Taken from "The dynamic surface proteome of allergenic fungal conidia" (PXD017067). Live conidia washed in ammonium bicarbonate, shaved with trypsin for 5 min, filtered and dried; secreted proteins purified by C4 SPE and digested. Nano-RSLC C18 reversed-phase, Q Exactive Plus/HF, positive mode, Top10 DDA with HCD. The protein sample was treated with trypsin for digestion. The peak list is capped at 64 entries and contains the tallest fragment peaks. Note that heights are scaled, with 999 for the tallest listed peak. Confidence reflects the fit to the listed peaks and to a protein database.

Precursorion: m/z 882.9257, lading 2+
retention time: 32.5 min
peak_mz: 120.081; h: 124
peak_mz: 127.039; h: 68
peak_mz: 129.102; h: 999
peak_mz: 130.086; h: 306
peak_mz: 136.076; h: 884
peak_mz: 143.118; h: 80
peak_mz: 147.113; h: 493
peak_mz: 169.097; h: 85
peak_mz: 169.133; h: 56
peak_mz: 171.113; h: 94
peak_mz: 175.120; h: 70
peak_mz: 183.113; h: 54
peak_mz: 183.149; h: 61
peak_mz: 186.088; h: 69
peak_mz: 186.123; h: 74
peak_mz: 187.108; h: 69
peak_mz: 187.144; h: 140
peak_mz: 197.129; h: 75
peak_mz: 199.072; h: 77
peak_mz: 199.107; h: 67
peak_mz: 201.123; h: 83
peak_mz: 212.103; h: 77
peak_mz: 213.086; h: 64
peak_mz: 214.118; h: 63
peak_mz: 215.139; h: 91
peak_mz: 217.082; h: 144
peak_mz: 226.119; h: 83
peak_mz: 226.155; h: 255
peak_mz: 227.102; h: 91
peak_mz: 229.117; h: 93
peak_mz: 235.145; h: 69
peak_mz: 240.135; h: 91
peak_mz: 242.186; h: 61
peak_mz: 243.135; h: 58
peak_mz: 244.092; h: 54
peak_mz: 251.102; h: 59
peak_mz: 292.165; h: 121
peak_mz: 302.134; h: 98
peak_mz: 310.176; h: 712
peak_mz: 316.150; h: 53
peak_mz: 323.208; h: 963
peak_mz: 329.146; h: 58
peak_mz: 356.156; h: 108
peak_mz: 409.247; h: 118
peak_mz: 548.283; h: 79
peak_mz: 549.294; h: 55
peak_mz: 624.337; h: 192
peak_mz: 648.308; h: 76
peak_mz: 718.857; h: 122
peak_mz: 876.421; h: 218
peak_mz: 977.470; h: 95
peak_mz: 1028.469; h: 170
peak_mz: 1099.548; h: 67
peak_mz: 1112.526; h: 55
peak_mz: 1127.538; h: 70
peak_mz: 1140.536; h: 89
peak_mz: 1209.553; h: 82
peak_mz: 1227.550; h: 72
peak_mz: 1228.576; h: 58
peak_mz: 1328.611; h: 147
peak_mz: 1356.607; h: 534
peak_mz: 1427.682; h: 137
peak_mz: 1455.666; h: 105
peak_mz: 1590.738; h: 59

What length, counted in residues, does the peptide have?
The peptide is 15 residues long.

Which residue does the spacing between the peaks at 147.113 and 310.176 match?
The gap comes to 163.063. The residue that fits is tyrosine (Y), residue mass 163.063.

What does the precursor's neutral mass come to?
1763.837 Da, the result of (m/z minus 1.00728) times 2.

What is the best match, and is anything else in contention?
GGVDYRLDTYSEVYK
Match probability: 0.99

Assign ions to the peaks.
y1-H2O = 129.102; immonium Y = 136.076; y2 = 310.176; b12 = 1356.607; y1 = 147.113; y1-NH3 = 130.086; b8 = 876.421; a12 = 1328.611; int. DT = 217.082; a13 = 1427.682; y11++ = 718.857; y2-H2O = 292.165; y3 = 409.247; b13 = 1455.666; b9 = 977.470; int. LD = 229.117; b10 = 1140.536; int. LD-CO = 201.123; b11-H2O = 1209.553; int. DYRL = 548.283; int. DT-H2O = 199.072; b6 = 648.308; a3 = 186.123; b3 = 214.118; int. YS = 251.102; b4 = 329.146; int. SEV = 316.150